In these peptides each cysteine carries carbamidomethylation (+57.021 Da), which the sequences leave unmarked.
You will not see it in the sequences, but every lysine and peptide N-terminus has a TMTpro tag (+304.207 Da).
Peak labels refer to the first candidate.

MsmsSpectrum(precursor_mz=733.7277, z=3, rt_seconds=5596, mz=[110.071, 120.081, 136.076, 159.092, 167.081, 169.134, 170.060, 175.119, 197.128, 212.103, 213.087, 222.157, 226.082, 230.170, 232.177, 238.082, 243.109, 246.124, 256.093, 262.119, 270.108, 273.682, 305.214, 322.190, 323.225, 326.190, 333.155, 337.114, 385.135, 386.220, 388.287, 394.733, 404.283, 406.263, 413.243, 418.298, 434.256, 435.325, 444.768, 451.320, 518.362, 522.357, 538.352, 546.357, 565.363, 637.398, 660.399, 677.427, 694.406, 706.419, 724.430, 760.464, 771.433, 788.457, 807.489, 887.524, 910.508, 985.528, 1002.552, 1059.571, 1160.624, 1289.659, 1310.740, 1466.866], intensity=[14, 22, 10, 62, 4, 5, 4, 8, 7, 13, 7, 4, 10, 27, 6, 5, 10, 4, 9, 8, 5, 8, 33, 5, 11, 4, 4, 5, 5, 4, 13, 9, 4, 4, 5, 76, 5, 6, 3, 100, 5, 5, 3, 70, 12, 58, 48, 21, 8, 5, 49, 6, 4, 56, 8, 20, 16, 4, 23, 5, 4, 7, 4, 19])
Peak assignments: 451.320 -> y1 +K; 637.398 -> y2 +W; 724.430 -> y3 +S; 910.508 -> y4 +W; 418.298 -> b1 +L; 546.357 -> b2 +Q; 660.399 -> b3 +N; 788.457 -> b4 +Q; 887.524 -> b5 +V; 1002.552 -> b6 +N(+0.98); 1059.571 -> b7 +G; 1160.624 -> b8 +T; 1289.659 -> b9 +E; 706.419 -> y3-H2O; 771.433 -> b4-NH3; 985.528 -> b6-NH3; 518.362 -> a2; 760.464 -> a4; 243.109 -> QN internal; 159.092 -> W immonium; 305.214 -> whole tag
ID: LQNQVN(+0.98)GTEWSWK
Match confidence: 99%
Alternative assignments: none
PTMs: deamidation on N6; Molecular formula: C87[13C]14H153N21[15N]4O29; Monoisotopic mass: 2198.1617 Da; Precursor error: -0.2 ppm; Source protein: Exportin-1 (Xpo1, Q6P5F9); Protein positions: 480-492; Protein's organism: Mus musculus; Precursor neutral mass: 2198.161 Da; Order not fixed by the main ion series: none

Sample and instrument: Species: Mus musculus. Experimental condition: material: chondrocytes; extract: total protein (unenriched); fraction: 08. Proteins were cut into peptides with trypsin. Run on Orbitrap Fusion Lumos.